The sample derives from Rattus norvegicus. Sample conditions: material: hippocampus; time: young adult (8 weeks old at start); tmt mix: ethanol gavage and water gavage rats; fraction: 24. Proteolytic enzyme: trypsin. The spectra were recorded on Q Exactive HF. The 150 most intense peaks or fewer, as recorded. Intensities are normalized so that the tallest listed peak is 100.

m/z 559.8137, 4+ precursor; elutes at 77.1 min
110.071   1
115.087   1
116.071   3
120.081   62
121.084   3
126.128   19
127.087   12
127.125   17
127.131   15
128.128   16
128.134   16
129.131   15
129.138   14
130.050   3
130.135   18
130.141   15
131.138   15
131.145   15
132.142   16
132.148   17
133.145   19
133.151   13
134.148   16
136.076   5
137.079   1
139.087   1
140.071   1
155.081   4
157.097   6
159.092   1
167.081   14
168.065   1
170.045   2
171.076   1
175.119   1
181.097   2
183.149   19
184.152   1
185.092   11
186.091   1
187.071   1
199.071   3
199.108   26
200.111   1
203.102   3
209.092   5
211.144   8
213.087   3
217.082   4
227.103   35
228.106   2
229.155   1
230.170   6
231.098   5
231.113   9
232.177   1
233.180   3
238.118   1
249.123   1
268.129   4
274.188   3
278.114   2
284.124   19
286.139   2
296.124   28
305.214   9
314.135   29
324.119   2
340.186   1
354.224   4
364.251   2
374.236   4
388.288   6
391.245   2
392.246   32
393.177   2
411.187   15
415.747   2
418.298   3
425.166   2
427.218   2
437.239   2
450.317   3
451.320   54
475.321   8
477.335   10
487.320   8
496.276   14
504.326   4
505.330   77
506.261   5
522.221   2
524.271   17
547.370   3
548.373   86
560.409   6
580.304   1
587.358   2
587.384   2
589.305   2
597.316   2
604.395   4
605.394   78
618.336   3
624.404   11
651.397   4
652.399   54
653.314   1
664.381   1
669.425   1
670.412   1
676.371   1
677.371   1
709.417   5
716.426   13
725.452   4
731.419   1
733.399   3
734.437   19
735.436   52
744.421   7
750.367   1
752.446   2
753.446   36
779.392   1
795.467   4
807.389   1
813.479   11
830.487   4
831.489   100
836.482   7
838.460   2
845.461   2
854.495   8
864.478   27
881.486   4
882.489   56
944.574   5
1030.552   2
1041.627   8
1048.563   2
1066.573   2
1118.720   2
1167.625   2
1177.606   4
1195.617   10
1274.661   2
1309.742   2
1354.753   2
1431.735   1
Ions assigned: 451.320 [y1 +K[TMTpro]], 548.373 [y2 +P], 605.394 [y3 +G], 734.437 [y4 +E], 831.489 [y5 +P], 944.574 [y6 +L], 1041.627 [y7 +P], 1354.753 [y10 +PSE], 392.246 [b1 +[TMTpro]-S], 505.330 [b2 +L], 652.399 [b3 +F], 753.446 [b4 +T], 882.489 [b5 +E], 1066.573 [b7 +PS], 1195.617 [b8 +E], 587.384 [y3-H2O], 716.426 [y4-H2O], 813.479 [y5-H2O], 733.399 [y11-H2O^2], 487.320 [b2-H2O], 735.436 [b4-H2O], 864.478 [b5-H2O], 1048.563 [b7-H2O], 1177.606 [b8-H2O], 1274.661 [b9-H2O], 364.251 [a1], 477.335 [a2], 624.404 [a3], 725.452 [a4], 854.495 [a5], 1167.625 [a8], 127.087 [int GP-CO], 155.081 [int GP], 157.097 [int PS-CO], 167.081 [int PS-H2O], 183.149 [int PL-CO], 185.092 [int PS], 187.071 [int EG], 199.071 [int SE-H2O], 199.108 [int EP-CO], 203.102 [int TE-CO], 209.092 [int EP-H2O], 211.144 [int PL], 213.087 [int TE-H2O], 217.082 [int SE], 227.103 [int EP], 231.098 [int TE], 231.113 [int FT-H2O], 249.123 [int FT], 284.124 [int PEG], 296.124 [int EPS-H2O], 314.135 [int EPS], 340.186 [int EPL], 411.187 [int PSEP], 427.218 [int SEPL], 437.239 [int EPLP], 524.271 [int PSEPL], 120.081 [imm F], 305.214 [tag ion], 126.128 [reporter], 127.125 [reporter], 127.131 [reporter], 128.128 [reporter], 128.134 [reporter], 129.131 [reporter], 129.138 [reporter], 130.135 [reporter], 130.141 [reporter], 131.138 [reporter], 131.145 [reporter], 132.142 [reporter], 132.148 [reporter], 133.145 [reporter], 133.151 [reporter], 134.148 [reporter], 121.084 [imm F isotope], 184.152 [int PL-CO isotope], 200.111 [int EP-CO isotope], 228.106 [int EP isotope]
Peptide: [TMTpro]-SLFTEPSEPLPEGPK[TMTpro] (prob. 99%)
Modified residues: a TMTpro tag on the N-terminus and a TMTpro tag on K15
Molecular formula: C90[13C]14H164N18[15N]4O31
Theoretical neutral mass: 2235.2284 Da
Share of listed intensity explained: 88%
Neutral mass: 2235.226 Da
Order not shown by the fragments: P6-S7